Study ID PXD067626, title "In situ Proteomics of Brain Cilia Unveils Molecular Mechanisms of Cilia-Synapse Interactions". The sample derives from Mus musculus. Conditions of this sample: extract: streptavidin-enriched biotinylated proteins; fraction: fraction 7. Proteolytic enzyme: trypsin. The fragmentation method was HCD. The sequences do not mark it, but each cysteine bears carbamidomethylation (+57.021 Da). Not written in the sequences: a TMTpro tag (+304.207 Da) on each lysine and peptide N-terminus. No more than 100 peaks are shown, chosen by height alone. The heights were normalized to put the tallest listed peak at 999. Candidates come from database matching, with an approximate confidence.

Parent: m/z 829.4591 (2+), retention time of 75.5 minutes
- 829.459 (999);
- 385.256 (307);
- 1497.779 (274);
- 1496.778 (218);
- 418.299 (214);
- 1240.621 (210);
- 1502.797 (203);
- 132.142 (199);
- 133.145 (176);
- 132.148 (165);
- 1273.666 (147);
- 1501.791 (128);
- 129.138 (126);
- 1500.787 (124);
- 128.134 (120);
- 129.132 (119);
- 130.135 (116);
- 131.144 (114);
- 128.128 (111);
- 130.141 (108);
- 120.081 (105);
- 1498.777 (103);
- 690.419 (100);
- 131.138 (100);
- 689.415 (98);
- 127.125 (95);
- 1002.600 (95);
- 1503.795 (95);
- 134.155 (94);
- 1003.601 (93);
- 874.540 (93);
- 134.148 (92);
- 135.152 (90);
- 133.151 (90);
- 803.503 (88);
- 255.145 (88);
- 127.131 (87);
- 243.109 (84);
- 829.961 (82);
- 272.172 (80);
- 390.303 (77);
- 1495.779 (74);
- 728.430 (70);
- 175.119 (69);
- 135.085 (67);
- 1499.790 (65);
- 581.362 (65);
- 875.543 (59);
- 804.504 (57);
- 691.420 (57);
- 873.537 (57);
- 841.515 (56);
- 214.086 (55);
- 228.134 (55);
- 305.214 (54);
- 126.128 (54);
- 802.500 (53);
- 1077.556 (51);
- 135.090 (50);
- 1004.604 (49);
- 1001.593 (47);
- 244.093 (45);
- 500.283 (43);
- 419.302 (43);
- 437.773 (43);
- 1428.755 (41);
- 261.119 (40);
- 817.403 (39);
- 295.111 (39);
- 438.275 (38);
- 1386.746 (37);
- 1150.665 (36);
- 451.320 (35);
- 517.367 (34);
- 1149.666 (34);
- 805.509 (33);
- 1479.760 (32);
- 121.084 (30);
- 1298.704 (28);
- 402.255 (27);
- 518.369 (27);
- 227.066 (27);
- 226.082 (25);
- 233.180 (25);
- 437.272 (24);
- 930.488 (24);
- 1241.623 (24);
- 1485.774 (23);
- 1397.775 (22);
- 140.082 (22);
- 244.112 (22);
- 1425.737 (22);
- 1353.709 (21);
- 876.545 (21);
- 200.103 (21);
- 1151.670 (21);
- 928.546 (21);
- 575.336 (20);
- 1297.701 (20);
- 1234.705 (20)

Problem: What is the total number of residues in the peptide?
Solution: Its length is 11 residues.

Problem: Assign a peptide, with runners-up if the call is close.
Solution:
1) IYFLSTEDLPR (confidence 0.99)

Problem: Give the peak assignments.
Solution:
parent^2+	829.46
y3	385.26
b1	418.30
y10	1240.62
reporter	132.14
reporter	133.15
reporter	132.15
b8	1273.67
reporter	129.14
reporter	128.13
reporter	129.13
reporter	130.14
reporter	131.14
reporter	128.13
reporter	130.14
imm(F)	120.08
reporter	131.14
reporter	127.13
reporter	134.16
reporter	134.15
reporter	135.15
reporter	133.15
y2-NH3	255.15
reporter	127.13
parent^2+ isotope	829.96
y2	272.17
a1	390.30
b3	728.43
y1	175.12
b2	581.36
b4	841.52
intact tag	305.21
reporter	126.13
y9	1077.56
y4	500.28
b1 isotope	419.30
y7	817.40
b9	1386.75
imm(F) isotope	121.08
y8	930.49
y10 isotope	1241.62
b5	928.55

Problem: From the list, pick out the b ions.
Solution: b1, b2, b3, b4, b5, b8 and b9.

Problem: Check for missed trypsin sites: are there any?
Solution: The peptide contains none.

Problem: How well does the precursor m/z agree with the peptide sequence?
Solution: Error in ppm: -0.7 (calculated m/z 829.4597).

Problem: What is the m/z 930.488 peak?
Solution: m/z 930.488 corresponds to y8, i.e. the last 8 residues (LSTEDLPR), charge 1+.